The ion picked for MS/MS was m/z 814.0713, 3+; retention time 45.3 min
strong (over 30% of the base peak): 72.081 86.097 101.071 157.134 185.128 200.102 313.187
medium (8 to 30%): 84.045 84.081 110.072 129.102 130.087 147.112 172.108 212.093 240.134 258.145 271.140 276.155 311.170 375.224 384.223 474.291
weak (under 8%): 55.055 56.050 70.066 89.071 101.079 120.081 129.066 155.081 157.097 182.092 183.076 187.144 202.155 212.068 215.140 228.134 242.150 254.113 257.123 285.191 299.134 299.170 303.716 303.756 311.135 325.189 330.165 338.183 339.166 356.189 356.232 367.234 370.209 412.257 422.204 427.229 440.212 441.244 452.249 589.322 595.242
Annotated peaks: {"147.112": "y1+", "276.155": "y2+", "375.224": "y3+", "474.291": "y4+", "589.322": "y5+", "185.128": "b2+", "313.187": "b3+", "384.223": "b4+", "441.244": "b5+", "129.102": "y1-H2O+", "130.087": "y1-NH3+", "258.145": "y2-H2O+", "157.134": "a2+", "285.191": "a3+", "129.066": "AG internal", "157.097": "GV internal", "172.108": "AQ-CO internal", "187.144": "TL-CO internal", "200.102": "AQ internal", "215.140": "TL internal", "228.134": "AGV internal", "257.123": "QAG internal", "271.140": "AQA internal", "330.165": "TLD internal", "356.189": "QAGV internal", "70.066": "Imm-P", "72.081": "Imm-V", "84.045": "Imm-E-H2O", "84.081": "Imm-K-NH3", "86.097": "Imm-L/I", "101.071": "Imm-Q", "110.072": "Imm-H"}
Proposed peptides:
  LAQAGVTLDEAAAHPDQYDVVEK (prob. 90%)
Intensity explained: 78% | Bond coverage: 9 of 22 | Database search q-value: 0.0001 | Neutral mass: 2439.192 Da | Residues whose order the peaks leave open: L1-A2, V6-Y18

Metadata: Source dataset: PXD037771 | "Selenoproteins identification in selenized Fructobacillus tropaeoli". Taxonomy: Fructobacillus tropaeoli. Conditions of this sample: strain: CRL 2034; material: cell-free extract; medium: MRSf; time: 24 h growth; extract: size-exclusion chromatography selenium peak fraction, trypsin digest. Proteolytic enzyme: trypsin. Recorded with HCD fragmentation (instrument: Q Exactive HF).